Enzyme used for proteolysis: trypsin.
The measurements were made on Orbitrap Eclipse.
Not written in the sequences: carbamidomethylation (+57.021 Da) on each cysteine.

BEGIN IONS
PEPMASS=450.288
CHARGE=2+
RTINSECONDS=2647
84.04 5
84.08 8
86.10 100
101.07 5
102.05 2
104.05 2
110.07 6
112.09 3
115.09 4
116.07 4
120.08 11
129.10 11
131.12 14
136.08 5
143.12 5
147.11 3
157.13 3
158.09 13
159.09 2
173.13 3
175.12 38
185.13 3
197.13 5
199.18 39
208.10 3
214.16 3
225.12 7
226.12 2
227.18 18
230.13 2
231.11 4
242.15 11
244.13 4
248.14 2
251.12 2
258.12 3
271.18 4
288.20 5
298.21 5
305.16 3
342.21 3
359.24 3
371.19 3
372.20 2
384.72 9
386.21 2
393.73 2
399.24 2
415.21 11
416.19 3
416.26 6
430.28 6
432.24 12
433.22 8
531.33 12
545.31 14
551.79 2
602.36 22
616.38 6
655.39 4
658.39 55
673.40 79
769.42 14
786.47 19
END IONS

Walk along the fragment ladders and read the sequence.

Taking the precursor at m/z 450.288 with its charge of 2+, we get a neutral mass of 898.561 Da.

The y-ion series, read from the C-terminus, with a start of 19.018 (water plus a proton):
y1 175.12: +156.10 = R
y2 288.20: +113.08 = L/I
y3 359.24: +71.04 = A
y4 430.28: +71.04 = A
y5 531.33: +101.05 = T
y6 602.36: +71.03 = A
y7 673.40: +71.04 = A
From the final y ion to the full peptide (MH+): 226.17 = a gap consistent with L/I + L/I

The b ions, taken from the N-terminus, build up from a proton (1.007):
b2 227.18: +226.17 = a gap consistent with L/I + L/I
b3 298.21: +71.03 = A

From these steps alone: <gap 226.17>AATAALR. I and L are not distinguished.

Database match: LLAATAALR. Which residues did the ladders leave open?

226.17: LL, 226.168 by calculation
Calculated mass 898.560 Da; observed 898.561 Da.

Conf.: very high
Peak identities:
* 86.10 = immonium L/I
* 112.09 = immonium R-NH3
* 157.13 = internal LA-CO
* 158.09 = y1-NH3
* 175.12 = y1
* 185.13 = internal LA
* 199.18 = a2
* 226.12 = internal AAT-H2O
* 227.18 = b2
* 244.13 = internal AAT
* 271.18 = y2-NH3
* 288.20 = y2
* 298.21 = b3
* 342.21 = y3-NH3
* 359.24 = y3
* 430.28 = y4
* 531.33 = y5
* 602.36 = y6
* 655.39 = y7-H2O
* 673.40 = y7